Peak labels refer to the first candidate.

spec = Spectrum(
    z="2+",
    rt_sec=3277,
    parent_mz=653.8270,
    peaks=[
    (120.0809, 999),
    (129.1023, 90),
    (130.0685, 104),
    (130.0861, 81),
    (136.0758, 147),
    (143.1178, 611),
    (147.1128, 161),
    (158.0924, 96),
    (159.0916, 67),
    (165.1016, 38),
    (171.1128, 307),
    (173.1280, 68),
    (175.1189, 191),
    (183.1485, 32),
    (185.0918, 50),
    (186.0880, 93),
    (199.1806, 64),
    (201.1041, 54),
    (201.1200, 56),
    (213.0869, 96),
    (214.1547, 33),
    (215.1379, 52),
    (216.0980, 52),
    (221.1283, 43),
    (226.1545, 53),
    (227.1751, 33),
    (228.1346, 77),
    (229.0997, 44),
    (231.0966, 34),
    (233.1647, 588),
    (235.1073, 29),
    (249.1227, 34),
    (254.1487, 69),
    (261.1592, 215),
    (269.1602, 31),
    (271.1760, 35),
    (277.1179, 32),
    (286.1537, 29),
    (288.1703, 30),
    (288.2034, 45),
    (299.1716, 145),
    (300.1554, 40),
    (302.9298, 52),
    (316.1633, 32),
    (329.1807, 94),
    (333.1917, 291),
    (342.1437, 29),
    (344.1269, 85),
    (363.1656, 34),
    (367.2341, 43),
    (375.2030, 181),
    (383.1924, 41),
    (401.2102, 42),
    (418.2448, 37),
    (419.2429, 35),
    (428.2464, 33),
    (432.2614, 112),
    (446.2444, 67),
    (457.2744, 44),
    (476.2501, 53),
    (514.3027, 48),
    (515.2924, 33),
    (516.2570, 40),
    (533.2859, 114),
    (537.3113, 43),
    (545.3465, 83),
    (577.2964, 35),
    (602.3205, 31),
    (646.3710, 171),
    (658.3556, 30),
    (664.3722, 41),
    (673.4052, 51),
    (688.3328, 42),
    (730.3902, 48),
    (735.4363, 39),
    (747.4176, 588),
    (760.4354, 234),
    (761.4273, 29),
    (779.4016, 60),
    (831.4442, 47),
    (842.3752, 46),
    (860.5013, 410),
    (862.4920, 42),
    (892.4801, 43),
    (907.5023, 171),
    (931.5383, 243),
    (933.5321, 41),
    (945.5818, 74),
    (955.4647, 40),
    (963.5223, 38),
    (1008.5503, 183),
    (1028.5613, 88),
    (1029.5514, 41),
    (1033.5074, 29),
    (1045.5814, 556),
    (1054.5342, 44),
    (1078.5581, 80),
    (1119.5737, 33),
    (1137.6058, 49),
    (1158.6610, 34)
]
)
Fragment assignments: 175.1189 y1+ +R, 288.2034 y2+ +I, 664.3722 y5+ +NYV, 779.4016 y6+ +D, 892.4801 y7+ +L, 963.5223 y8+ +A, 1078.5581 y9+ +D, 229.0997 b2+ +(+26)-MA, 344.1269 b3+ +D, 158.0924 y1-NH3+, 271.1760 y2-NH3+, 130.0685 a1+, 201.1041 a2+, 136.0758 imm Y
Best match: (+26)-MADALDNYVIR, probability 0.35

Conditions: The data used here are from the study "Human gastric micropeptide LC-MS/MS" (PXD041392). Organism of origin: Homo sapiens. Tissue or cells lysed in urea/thiourea/CHAPS buffer, sequential ultrafiltration (30, 10, 3 kDa); 3–10 kDa and <3 kDa fractions trypsin digested; nano C18 LC, data-dependent MS/MS on Orbitrap, Mascot search against ORF library. Experimental condition: extract: 3-10 kDa ultrafiltration fraction. Digestion of the proteins employed trypsin. The fragmentation method was HCD, and the measurements were made on Orbitrap Fusion Lumos.